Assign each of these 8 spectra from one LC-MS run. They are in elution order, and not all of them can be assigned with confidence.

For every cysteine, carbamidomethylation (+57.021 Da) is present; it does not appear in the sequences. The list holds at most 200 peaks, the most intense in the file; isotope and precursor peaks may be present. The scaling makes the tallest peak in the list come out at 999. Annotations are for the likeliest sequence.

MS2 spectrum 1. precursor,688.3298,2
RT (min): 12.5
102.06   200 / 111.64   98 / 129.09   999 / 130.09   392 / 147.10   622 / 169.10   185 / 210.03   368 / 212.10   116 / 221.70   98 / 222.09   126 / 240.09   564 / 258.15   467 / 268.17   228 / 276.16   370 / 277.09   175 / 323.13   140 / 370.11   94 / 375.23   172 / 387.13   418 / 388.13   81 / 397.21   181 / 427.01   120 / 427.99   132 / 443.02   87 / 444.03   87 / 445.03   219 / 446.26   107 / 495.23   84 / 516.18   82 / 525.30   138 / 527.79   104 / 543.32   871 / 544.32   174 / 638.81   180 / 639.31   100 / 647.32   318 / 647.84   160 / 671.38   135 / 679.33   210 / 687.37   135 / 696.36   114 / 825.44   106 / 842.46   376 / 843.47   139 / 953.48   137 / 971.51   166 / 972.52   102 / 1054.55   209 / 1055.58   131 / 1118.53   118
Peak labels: 276.16 is y2 +EK, 375.23 is y3 +V, 446.26 is y4 +A, 543.32 is y5 +P, 842.46 is y8 +GNK, 971.51 is y9 +E, 1118.53 is y10 +M[+15.9949], 130.09 is y1-NH3, 525.30 is y5-H2O, 825.44 is y8-NH3, 387.13 is b3-H2O, 516.18 is b4-H2O, 102.06 is a1, 679.33 is precursor-H2O++, 268.17 is int. PAV, 397.21 is int. PAVE, 544.32 is y5 13C, 843.47 is y8 13C, 972.52 is y9 13C
Peptide: EQM[+15.9949]EGNKPAVEK (0.99)
Bond coverage: 7 of 11; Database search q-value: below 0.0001; Protein's organism: Streptococcus pneumoniae

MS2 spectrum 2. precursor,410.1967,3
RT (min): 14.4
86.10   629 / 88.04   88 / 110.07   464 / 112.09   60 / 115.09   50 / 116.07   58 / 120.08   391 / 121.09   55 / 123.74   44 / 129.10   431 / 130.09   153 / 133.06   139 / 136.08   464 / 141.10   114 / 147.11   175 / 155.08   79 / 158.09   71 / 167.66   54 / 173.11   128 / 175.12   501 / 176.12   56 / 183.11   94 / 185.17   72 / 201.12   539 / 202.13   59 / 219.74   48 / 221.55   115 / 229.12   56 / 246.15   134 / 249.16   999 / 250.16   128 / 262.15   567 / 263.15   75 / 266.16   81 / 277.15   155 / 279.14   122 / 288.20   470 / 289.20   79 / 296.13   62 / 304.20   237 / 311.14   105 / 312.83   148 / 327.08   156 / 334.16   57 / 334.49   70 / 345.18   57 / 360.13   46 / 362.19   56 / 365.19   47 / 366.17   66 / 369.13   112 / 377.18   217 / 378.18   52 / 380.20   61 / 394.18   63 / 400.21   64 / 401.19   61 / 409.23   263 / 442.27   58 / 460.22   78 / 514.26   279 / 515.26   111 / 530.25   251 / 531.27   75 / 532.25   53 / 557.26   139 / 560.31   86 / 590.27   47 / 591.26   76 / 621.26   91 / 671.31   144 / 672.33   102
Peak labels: 175.12 is y1 +R, 262.15 is y2 +S, 377.18 is y3 +D, 621.26 is y5 +PM[+15.9949], 311.14 is y5++, 334.16 is y8+++ +HKN, 366.17 is b3 +DIH, 158.09 is y1-NH3, 279.14 is y5-CH4SO++, 671.31 is y6-CH4SO, 88.04 is a1, 201.12 is a2, 86.10 is imm. L/I, 110.07 is imm. H, 112.09 is imm. R-NH3, 202.13 is a2 13C
Peptide: DIHKNPM[+15.9949]DSR (0.98)
Bond coverage: 6 of 9; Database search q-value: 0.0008; Protein's organism: Streptococcus pneumoniae

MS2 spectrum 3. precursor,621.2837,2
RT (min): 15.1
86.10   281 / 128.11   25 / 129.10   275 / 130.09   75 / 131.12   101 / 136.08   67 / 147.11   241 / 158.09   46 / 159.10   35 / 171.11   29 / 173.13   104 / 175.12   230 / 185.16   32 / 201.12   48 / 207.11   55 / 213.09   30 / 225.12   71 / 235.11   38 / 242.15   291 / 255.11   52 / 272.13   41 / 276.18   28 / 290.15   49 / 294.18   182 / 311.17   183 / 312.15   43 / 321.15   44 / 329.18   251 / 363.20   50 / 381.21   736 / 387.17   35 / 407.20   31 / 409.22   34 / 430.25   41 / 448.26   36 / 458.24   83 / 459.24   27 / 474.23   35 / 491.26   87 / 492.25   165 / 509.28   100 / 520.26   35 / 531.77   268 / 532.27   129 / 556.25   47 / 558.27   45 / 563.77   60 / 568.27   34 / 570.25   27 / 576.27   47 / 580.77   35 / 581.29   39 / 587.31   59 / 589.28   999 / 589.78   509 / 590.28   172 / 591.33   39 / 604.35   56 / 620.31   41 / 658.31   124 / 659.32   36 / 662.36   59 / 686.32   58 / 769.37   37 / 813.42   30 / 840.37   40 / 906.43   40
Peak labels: 175.12 is y1 +R, 409.22 is y3 +AY, 556.25 is y4 +M[+15.9949], 563.77 is y9++, 272.13 is b2 +DR, 686.32 is b6, 158.09 is y1-NH3, 321.15 is y2-NH3, 662.36 is y6-CH4SO, 906.43 is y8-CH4SO, 531.77 is y9-CH4SO++, 255.11 is b2-NH3, 658.31 is a6, 589.28 is precursor-CH4SO++, 136.08 is imm. Y, 532.27 is y9-CH4SO++ 13C, 589.78 is precursor-CH4SO++ 13C, 590.28 is precursor-CH4SO++ 13C2, 659.32 is a6 13C
Peptide: DRDEAVM[+15.9949]AYR (0.90)
Bond coverage: 5 of 9; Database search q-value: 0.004; Protein's organism: Streptococcus pneumoniae

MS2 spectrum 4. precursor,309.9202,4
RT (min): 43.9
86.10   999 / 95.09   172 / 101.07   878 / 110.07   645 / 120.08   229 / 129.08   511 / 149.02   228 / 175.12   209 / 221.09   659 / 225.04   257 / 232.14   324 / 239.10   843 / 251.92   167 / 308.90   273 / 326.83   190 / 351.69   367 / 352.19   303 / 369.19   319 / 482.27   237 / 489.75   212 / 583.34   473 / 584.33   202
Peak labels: 175.12 is y1 +R, 232.14 is y2 +G, 369.19 is y3 +H, 583.34 is y5 +TI, 351.69 is y6-H2O++, 489.75 is y8-NH3++, 86.10 is imm. L/I, 101.07 is imm. Q, 110.07 is imm. H, 120.08 is imm. F, 352.19 is y6-H2O++ 13C
Peptide: IGAQFHTIHGR (0.90)
Bond coverage: 4 of 10; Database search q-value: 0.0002; Protein's organism: Streptococcus pneumoniae

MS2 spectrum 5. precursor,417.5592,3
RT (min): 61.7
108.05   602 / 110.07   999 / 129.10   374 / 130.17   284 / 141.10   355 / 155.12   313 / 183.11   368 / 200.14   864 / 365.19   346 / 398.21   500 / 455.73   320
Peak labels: 398.21 is y3 +NHK, 455.73 is y7++, 129.10 is y1-H2O, 200.14 is a2, 365.19 is int. HIN, 110.07 is imm. H
Peptide: NLIDFHINHK (0.60)

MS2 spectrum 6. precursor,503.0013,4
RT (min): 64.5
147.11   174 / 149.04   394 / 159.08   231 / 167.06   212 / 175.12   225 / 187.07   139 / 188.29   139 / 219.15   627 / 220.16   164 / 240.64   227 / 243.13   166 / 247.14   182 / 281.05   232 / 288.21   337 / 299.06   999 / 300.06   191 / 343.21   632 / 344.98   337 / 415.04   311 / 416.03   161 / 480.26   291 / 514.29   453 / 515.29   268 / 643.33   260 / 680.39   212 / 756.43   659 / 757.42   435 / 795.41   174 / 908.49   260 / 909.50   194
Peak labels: 175.12 is y1 +R, 343.21 is y3 +PA, 480.26 is y4 +H, 240.64 is y4++, 680.39 is y6 +TV, 795.41 is y7 +D, 908.49 is y8 +L, 159.08 is b2 +GT, 909.50 is y8 13C
Peptide: GTDASQYQHLLDTVHPAR (0.90)
Bond coverage: 7 of 17; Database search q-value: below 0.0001; Protein's organism: Streptococcus pneumoniae

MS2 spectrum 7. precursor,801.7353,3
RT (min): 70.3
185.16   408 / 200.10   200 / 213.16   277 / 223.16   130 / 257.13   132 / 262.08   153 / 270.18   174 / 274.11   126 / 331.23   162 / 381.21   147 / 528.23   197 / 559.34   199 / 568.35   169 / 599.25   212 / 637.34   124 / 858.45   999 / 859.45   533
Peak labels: 331.23 is y3 +AIK, 559.34 is y5 +LD, 858.45 is y8 +PSD, 213.16 is b2 +LV, 185.16 is a2, 257.13 is int. AQG, 262.08 is int. NM[+15.9949], 270.18 is int. GVI
Peptide: LVAQGVICVSEGANM[+15.9949]PSDLDAIK (0.90)
Bond coverage: 4 of 22; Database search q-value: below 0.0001; Protein's organism: Streptococcus pneumoniae

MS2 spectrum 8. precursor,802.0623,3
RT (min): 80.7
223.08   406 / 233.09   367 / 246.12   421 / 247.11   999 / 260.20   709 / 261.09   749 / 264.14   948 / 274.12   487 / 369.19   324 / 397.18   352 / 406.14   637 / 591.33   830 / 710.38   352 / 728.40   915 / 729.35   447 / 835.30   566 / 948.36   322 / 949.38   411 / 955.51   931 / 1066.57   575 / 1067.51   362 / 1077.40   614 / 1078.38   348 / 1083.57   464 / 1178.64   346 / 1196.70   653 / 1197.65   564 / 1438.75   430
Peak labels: 260.20 is y2 +IK, 591.33 is y5 +TTE, 728.40 is y6 +H, 955.51 is y8 +NI, 1083.57 is y9 +Q, 1438.75 is y12 +ELL, 710.38 is y6-H2O, 1066.57 is y9-NH3, 1178.64 is y10-H2O, 274.12 is b2-H2O, 406.14 is b3-NH3, 835.30 is b7-H2O, 948.36 is b8-H2O, 1077.40 is b9-H2O, 1078.38 is b9-NH3, 264.14 is a2
Peptide: QYMEEDGIELLQNIHTTEIK (0.90)
Bond coverage: 6 of 19; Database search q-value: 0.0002; Protein's organism: Streptococcus pneumoniae

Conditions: Organisms in this study: Streptococcus pneumoniae TIGR4 and Streptococcus pneumoniae D39. Cell lysates of Streptococcus pneumoniae strains TIGR4, a TIGR4 prp deletion mutant and D39 were fractionated by size-exclusion chromatography to identify an unknown protease. Protein bands from SDS-PAGE of the collected fractions were excised and identified by LC-MS/MS. The sample: strain: TIGR4; genotype: wild type; material: cell lysate; extract: size-exclusion fractions 4-5, >10 kDa, SDS-PAGE band. The enzyme used for digestion was trypsin. The measurements were made on Q Exactive HF.